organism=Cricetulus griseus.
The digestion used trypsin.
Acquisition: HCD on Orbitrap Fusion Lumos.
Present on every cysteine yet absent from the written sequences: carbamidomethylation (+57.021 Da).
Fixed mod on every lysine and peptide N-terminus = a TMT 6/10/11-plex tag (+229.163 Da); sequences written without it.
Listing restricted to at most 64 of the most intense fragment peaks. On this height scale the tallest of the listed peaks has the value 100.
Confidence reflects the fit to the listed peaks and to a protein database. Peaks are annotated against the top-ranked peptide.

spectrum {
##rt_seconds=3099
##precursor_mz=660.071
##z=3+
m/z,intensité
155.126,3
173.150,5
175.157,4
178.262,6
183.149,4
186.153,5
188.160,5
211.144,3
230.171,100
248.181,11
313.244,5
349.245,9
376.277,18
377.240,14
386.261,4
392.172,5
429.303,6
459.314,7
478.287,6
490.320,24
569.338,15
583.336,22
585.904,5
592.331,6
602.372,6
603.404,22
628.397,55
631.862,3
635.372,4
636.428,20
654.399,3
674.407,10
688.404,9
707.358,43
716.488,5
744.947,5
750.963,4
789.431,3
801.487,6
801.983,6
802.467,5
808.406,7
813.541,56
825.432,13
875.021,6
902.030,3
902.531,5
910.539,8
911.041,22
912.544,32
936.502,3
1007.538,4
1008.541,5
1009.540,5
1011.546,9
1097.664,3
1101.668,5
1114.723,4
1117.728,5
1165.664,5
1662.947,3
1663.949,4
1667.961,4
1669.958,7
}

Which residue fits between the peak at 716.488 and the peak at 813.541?
The peaks are 97.053 apart, matching proline (P) with residue mass 97.053.

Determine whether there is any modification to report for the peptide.
No modification to report.

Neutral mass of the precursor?
1977.191 Da, i.e. (m/z − 1.00728) × 3.

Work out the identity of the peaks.
376.277 (y1) | 490.320 (y2) | 603.404 (y3) | 716.488 (y4) | 813.541 (y5) | 585.904 (y6^2+) | 636.428 (y7^2+) | 750.963 (y9^2+) | 801.487 (y10^2+) | 377.240 (b1) | 478.287 (b2) | 592.331 (b3) | 707.358 (b4) | 808.406 (b5) | 1165.664 (b6) | 583.336 (b6^2+) | 631.862 (b7^2+) | 688.404 (b8^2+) | 744.947 (b9^2+) | 349.245 (a1) | 654.399 (p-17^3+) | 183.149 (int. PI-28) | 211.144 (int. PI) | 459.314 (int. TK) | 230.171 (tag ion) | 801.983 (y10^2+ isotope)

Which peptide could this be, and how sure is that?
1. FTNDTKPIINK [99%]

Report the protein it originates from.
Nuclear pore complex protein Nup93 (Nup93, A0A8C2MRW7), residues 601 to 611.

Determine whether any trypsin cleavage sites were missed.
Missed sites: 0.